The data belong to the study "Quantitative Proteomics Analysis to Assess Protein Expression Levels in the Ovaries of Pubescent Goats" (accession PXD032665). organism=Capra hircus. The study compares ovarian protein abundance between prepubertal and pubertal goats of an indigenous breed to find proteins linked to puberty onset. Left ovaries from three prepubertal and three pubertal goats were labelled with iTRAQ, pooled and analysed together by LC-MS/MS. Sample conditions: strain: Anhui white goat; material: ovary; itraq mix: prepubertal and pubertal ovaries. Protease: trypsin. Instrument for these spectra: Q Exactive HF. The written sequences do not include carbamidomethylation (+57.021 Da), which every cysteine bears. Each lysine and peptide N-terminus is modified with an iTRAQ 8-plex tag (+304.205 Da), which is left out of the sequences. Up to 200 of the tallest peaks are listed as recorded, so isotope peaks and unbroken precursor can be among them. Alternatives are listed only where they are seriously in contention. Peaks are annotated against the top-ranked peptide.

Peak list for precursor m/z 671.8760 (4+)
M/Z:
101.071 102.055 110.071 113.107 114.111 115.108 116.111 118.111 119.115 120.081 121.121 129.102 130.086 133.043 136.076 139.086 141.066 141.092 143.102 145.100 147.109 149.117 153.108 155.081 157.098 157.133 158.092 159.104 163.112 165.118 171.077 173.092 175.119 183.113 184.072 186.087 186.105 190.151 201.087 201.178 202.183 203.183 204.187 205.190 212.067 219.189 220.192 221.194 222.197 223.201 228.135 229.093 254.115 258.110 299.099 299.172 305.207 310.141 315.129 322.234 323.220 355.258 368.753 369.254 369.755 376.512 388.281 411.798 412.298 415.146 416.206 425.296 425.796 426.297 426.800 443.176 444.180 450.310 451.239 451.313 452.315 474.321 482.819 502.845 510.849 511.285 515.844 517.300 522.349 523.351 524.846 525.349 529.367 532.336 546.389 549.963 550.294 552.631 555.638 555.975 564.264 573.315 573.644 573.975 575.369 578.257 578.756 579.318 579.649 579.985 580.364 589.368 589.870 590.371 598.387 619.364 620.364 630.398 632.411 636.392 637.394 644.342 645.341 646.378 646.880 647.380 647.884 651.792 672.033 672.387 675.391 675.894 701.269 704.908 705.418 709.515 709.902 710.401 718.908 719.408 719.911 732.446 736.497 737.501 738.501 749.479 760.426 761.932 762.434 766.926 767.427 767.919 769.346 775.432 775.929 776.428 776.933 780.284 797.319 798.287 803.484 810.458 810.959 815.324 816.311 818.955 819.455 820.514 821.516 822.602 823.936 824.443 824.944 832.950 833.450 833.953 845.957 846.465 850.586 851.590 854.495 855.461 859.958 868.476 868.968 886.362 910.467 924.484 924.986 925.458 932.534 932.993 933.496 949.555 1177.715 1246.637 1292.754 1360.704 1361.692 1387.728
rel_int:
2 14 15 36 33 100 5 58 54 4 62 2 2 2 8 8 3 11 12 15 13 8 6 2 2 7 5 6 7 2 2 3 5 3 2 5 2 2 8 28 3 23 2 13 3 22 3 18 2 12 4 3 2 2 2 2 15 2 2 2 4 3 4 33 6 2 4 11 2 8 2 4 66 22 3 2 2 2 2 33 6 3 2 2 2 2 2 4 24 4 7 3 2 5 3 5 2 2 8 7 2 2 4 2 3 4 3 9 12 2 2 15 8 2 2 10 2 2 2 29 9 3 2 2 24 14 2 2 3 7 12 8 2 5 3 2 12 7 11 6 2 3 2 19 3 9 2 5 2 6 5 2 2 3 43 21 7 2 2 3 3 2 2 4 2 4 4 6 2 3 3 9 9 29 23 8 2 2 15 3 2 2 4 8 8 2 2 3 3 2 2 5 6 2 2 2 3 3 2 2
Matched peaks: 115.108: reporter; 425.796: b(2)(2+); 121.121: reporter; 118.111: reporter; 119.115: reporter; 775.929: b(9)(2+); 113.107: reporter; 451.313: y(1); 114.111: reporter; 369.254: b(1)(2+); 636.392: y(3); 832.950: b(10)(2+); 522.349: y(2); 646.880: b(6)(2+); 833.450: b(10)(2+) M+1; 426.297: b(2)(2+) M+1; 776.428: b(9)(2+) M+1; 737.501: b(1); 305.207: intact tag; 850.586: b(2); 589.368: b(5)(2+); 102.055: imm(E); 647.380: b(6)(2+) M+1; 675.391: b(7)(2+); 709.902: b(8)-18(2+); 718.908: b(8)(2+); 619.364: y(3)-17; 824.944: b(10)-17(2+) M+1; 749.479: y(4); 824.443: b(10)-17(2+); 637.394: y(3) M+1; 868.476: b(11)(2+); 589.870: b(5)(2+) M+1; 833.953: b(10)(2+) M+2; 201.087: int(AE); 675.894: b(7)(2+) M+1; 710.401: b(8)-18(2+) M+1; 776.933: b(9)(2+) M+2; 524.846: b(4)(2+); 933.496: b(12)(2+) M+1; 719.408: b(8)(2+) M+1; 766.926: b(9)-18(2+); 369.755: b(1)(2+) M+1; 820.514: y(5); 452.315: y(1) M+1; 158.092: int(NA-28); 932.993: b(12)(2+); 767.427: b(9)-18(2+) M+1; 116.111: reporter; 186.087: int(NA); 859.958: b(11)-17(2+); 523.351: y(2) M+1; 474.321: b(3)(2+); 738.501: b(1) M+1; 823.936: b(10)-18(2+); 173.092: int(AE-28); 229.093: int(NN); 924.484: b(12)-17(2+); 1292.754: b(6); 851.590: b(2) M+1; 924.986: b(12)-17(2+) M+1; 426.800: b(2)(2+) M+2; 822.602: a(2); 803.484: y(5)-17; 525.349: b(4)(2+) M+1; 732.446: y(4)-17; 590.371: b(5)(2+) M+2; 949.555: y(6); 443.176: int(PTEN[+0.9840]); 580.364: b(5)-18(2+); 932.534: y(6)-17; 647.884: b(6)(2+) M+2; 821.516: y(5) M+1; 1177.715: b(5); 620.364: y(3)-17 M+1; 719.911: b(8)(2+) M+2; 315.129: int(NAE); 515.844: b(4)-18(2+); 709.515: a(1)
Candidate: KLPTEN[+0.9840]GSNNAEALNAK
Probability correct: 99%
Chemical formula: C94[13C]21H194N31[15N]3O38 | Calculated monoisotopic mass: 2683.4909 Da | Precursor mass error: -6.0 ppm | Share of listed intensity explained: 66% | Taxon: Capra hircus | Precursor neutral mass: 2683.475 Da | Order taken from the database: none